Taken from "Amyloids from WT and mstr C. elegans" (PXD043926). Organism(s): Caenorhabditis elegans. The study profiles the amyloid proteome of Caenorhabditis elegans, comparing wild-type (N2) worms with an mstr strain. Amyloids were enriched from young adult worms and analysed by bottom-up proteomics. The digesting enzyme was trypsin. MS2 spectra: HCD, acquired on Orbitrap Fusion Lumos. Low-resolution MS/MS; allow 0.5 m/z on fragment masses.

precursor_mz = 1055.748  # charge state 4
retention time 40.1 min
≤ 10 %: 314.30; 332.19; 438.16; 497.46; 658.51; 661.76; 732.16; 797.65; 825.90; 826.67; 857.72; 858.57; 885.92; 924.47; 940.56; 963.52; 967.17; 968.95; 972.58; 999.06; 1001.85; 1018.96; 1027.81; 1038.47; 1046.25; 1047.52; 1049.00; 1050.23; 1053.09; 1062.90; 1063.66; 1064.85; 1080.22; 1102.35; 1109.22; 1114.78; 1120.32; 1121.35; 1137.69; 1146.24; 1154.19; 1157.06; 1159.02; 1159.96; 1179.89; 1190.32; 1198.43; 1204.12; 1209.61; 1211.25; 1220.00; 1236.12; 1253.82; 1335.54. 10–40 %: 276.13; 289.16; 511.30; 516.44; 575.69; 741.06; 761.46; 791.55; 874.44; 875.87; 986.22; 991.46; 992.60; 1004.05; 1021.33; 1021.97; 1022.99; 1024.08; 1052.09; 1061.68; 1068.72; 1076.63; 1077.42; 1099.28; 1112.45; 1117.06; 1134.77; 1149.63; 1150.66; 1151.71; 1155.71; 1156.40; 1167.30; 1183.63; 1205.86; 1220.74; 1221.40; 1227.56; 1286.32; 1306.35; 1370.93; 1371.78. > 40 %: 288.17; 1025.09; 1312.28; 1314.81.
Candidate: FRC(cam)PEALFQPSFLGMESAGIHETSYNSIMKC(cam)DIDIR - 99%
Elemental formula: C184H283N49O57S4
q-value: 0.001
Precursor neutral mass: 4218.963 Da
Residues the ladder does not order: F1-A6, P10-F12, H21-K30, C31-D32, I33-D34, I35-R36
Ion assignments: a2 at 276.13 | y2 at 288.17 | b8²⁺ at 511.30 | y4 at 516.44 | b12²⁺ at 741.06 | b6 at 761.46 | y6 at 791.55 | b13²⁺ at 797.65 | b14²⁺ at 825.90 | b7 at 874.44 | b8 at 1021.33 | b19²⁺ at 1063.66 | y18²⁺ at 1076.63 | y19²⁺ at 1112.45 | b20²⁺ at 1120.32 | b9 at 1149.63 | b9+i at 1150.66 | y30³⁺ at 1154.19 | y20²⁺ at 1155.71 | y21²⁺ at 1220.00 | y24²⁺ at 1370.93